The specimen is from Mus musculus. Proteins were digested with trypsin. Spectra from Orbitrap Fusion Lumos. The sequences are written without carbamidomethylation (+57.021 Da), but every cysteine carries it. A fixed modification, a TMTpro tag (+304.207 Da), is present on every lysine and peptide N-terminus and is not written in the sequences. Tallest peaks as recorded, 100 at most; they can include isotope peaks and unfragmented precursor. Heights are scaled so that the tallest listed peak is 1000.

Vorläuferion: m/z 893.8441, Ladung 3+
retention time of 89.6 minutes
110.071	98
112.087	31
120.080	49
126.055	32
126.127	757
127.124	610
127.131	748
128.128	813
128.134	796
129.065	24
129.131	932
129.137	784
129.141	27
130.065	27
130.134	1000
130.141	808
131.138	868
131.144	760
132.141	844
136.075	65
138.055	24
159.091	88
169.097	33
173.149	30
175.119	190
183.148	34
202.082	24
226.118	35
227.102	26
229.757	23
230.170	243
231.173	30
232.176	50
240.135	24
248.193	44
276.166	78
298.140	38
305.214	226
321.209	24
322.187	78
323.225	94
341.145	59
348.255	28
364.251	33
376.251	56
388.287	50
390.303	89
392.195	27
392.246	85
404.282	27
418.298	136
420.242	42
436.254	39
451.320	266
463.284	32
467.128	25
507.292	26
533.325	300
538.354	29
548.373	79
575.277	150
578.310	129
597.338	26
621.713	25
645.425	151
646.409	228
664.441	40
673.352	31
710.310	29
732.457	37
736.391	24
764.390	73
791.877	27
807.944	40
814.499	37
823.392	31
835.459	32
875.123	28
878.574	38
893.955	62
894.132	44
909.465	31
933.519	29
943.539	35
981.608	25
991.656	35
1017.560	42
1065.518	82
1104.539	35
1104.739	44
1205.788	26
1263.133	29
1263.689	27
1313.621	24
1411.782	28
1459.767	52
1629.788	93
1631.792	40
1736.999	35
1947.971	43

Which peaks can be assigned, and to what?
* 175.119 = y1
* 664.441 = y3
* 878.574 = y5
* 991.656 = y6
* 1104.739 = y7
* 1205.788 = y8
* 933.519 = y14²⁺
* 1017.560 = y16²⁺
* 418.298 = b1
* 533.325 = b2
* 646.409 = b3
* 814.499 = b5
* 943.539 = b6
* 390.303 = a1
* 298.140 = internal PAE
* 112.087 = Imm-R-NH3
* 305.214 = cleaved tag
* 126.127 = tag reporter
* 127.124 = tag reporter
* 127.131 = tag reporter
* 128.128 = tag reporter
* 128.134 = tag reporter
* 129.131 = tag reporter
* 129.137 = tag reporter
* 129.141 = tag reporter
* 130.134 = tag reporter
* 130.141 = tag reporter
* 131.138 = tag reporter
* 131.144 = tag reporter
* 132.141 = tag reporter

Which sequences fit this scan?
IDLPAENSNSETIIITGKR
How sure: near certain, 99%

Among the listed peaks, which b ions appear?
b1, b2, b3, b5 and b6.

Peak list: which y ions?
y1, y3, y5, y6, y7, y8, y14 and y16.

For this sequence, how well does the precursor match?
That is an error of +0.2 ppm, since the calculated m/z is 893.8439.